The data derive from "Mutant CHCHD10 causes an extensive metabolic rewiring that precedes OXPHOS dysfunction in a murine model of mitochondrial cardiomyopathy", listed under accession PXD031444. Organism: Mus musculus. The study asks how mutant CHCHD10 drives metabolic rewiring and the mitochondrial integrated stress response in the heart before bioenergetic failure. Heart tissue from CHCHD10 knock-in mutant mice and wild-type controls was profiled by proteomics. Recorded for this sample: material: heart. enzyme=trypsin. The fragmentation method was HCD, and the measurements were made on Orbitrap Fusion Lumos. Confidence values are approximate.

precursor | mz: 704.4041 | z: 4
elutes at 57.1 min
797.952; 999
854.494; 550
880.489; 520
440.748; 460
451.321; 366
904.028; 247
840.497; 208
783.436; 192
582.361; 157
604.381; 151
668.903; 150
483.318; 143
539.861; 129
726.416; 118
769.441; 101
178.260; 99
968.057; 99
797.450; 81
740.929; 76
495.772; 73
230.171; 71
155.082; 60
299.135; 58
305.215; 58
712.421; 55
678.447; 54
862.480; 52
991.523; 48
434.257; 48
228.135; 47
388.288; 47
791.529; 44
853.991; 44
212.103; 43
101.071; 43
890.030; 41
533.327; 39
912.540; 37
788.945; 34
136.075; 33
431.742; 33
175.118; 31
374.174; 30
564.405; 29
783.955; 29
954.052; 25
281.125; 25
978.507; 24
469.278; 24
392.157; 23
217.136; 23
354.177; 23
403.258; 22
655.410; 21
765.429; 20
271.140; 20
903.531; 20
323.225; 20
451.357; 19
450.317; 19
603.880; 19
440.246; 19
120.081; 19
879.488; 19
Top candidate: [TMTpro]-EVK[TMTpro]LEESGGGLVQPGGSMK[TMTpro]
Chance of being right: 50%
Other possibilities: [TMTpro]-EVK[TMTpro]IEESGGGLVQPGGSMK[TMTpro] (50%)
Neutral mass: 2813.587 Da
Matched peaks for the leading candidate:
- 451.321: y(1)
- 582.361: y(2)
- 726.416: y(4)
- 783.436: y(5)
- 880.489: y(6)
- 440.748: y(6)^2
- 434.257: b(1)
- 533.327: b(2)
- 483.318: b(3)^2
- 539.861: b(4)^2
- 604.381: b(5)^2
- 668.903: b(6)^2
- 712.421: b(7)^2
- 740.929: b(8)^2
- 769.441: b(9)^2
- 797.952: b(10)^2
- 854.494: b(11)^2
- 904.028: b(12)^2
- 968.057: b(13)^2
- 765.429: y(5)-H2O
- 862.480: y(6)-H2O
- 431.742: y(6)-H2O^2
- 991.523: y(7)-NH3
- 495.772: y(7)-H2O^2
- 788.945: b(10)-H2O^2
- 155.082: internal PG
- 212.103: internal PGG
- 228.135: internal VQ
- 299.135: internal PGGS
- 101.071: Imm-Q
- 305.215: whole tag